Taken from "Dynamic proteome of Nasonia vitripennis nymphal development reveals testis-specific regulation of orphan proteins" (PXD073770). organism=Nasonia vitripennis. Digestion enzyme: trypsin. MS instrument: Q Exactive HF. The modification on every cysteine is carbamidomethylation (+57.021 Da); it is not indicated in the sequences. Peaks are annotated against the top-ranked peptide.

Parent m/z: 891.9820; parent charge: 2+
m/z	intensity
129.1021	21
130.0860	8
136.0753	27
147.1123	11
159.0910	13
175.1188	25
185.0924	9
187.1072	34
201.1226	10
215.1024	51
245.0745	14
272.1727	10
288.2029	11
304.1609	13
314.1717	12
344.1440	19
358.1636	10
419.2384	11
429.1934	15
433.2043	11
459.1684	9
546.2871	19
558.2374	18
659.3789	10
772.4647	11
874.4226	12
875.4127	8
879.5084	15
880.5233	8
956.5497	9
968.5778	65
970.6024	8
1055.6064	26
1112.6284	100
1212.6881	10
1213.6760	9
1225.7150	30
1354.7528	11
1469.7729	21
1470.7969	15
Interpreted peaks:
mz,ion
175.1188,y1
304.1609,y2
433.2043,y3
546.2871,y4
659.3789,y5
772.4647,y6
968.5778,y8
1055.6064,y9
1112.6284,y10
1225.7150,y11
1354.7528,y12
1469.7729,y13
215.1024,b2
314.1717,b3
429.1934,b4
558.2374,b5
187.1072,a2
185.0924,SP internal
245.0745,DE internal
344.1440,VDE internal
Rank 1: DVVDELGSPVLLLEER [0.99]
Modifications: none; Formula: C78H131N19O28; Error: +4.7 ppm; Bond coverage: 13 of 15; Protein match: Trichohyalin (100123358, A0A7M7IVG6); Taxon: Nasonia vitripennis; Order not shown by the fragments: D1-V2, P9-V10